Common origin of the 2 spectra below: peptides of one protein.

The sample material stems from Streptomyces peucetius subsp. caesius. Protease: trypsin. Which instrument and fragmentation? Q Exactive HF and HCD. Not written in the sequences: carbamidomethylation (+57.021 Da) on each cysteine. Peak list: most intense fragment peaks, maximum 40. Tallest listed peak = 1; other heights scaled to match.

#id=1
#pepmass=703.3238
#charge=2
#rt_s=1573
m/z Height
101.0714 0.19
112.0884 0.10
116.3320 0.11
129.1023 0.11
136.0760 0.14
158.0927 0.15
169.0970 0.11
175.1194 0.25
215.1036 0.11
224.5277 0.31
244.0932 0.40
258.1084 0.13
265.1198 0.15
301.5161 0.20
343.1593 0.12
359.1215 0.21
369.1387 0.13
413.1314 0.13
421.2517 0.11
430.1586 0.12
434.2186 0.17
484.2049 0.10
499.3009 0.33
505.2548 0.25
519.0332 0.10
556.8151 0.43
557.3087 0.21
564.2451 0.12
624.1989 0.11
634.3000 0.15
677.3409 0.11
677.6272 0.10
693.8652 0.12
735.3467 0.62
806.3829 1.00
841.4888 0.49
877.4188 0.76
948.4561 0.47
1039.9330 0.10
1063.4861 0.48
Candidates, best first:
1) VDQDAAATEAAGMR	0.99
Matched peaks:
101.0714 → imm(Q)
112.0884 → imm(R-NH3)
158.0927 → y1-NH3
175.1194 → y1
215.1036 → b2
244.0932 → int. DQ
258.1084 → int. DAA
343.1593 → b3
359.1215 → int. DQD
430.1586 → int. DQDA
434.2186 → y4
505.2548 → y5
634.3000 → y6
735.3467 → y7
806.3829 → y8
877.4188 → y9
948.4561 → y10
1063.4861 → y11

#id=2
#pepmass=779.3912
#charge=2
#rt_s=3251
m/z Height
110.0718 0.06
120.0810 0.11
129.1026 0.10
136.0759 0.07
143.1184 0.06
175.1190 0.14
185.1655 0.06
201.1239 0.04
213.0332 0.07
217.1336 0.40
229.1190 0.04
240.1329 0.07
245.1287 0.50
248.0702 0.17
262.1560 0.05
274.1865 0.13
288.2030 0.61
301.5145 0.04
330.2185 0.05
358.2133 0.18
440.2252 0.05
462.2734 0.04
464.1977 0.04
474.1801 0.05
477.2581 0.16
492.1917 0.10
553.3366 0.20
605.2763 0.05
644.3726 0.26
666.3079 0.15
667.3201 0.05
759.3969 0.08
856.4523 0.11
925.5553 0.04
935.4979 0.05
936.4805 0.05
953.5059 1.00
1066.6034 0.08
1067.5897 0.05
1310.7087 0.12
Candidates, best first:
1) SCPFLPPDGIADIR	0.99
Matched peaks:
120.0810 → imm(F)
175.1190 → y1
201.1239 → int. DI-CO
217.1336 → int. PF-CO
229.1190 → int. DI
245.1287 → int. PF
248.0702 → b2
288.2030 → y2
358.2133 → int. PFL
464.1977 → a4
474.1801 → b4-H2O
477.2581 → y9 2+
492.1917 → b4
605.2763 → b5
644.3726 → y6
759.3969 → y7
856.4523 → y8
935.4979 → y9-H2O
936.4805 → y9-NH3
953.5059 → y9
1310.7087 → y12

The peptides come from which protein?
Putative cytochrome P450 (cyp7863, Q70AS3).

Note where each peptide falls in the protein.
SCPFLPPDGIADIR (16-29), VDQDAAATEAAGMR (175-188).

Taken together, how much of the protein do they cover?
The protein has 399 residues and they cover 28 of them (7%).